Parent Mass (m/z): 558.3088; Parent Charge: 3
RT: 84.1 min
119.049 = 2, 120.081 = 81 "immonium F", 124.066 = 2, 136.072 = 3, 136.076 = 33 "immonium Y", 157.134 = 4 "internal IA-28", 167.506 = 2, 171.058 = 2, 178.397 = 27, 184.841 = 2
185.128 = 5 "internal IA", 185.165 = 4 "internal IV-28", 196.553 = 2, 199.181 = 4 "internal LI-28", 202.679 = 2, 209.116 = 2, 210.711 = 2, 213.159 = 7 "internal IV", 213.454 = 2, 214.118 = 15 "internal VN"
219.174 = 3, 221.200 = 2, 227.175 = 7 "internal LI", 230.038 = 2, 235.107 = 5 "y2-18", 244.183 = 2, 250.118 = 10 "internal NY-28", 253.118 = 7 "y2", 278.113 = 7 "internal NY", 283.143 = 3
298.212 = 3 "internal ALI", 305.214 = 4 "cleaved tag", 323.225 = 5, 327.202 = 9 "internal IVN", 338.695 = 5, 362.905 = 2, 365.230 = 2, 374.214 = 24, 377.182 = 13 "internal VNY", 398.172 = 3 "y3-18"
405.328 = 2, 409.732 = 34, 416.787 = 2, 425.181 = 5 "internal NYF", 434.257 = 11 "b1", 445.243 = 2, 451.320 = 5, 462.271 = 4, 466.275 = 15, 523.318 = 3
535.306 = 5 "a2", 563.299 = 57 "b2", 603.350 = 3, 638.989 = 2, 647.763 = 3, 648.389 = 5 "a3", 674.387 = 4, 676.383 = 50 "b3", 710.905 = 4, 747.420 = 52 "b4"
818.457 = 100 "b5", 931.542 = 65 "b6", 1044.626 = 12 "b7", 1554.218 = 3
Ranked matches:
  (+304.21)-EEIAALIVNYFS, probability 99%
Calculated monoisotopic mass: 1671.9044 Da; Precursor mass error: +0.1 ppm; Explained intensity: 76%; Bond coverage: 8 of 11; Taxon: Saccharomyces cerevisiae

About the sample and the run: Sample organism: Saccharomyces cerevisiae. Protein cleavage by trypsin. The fragmentation method was HCD.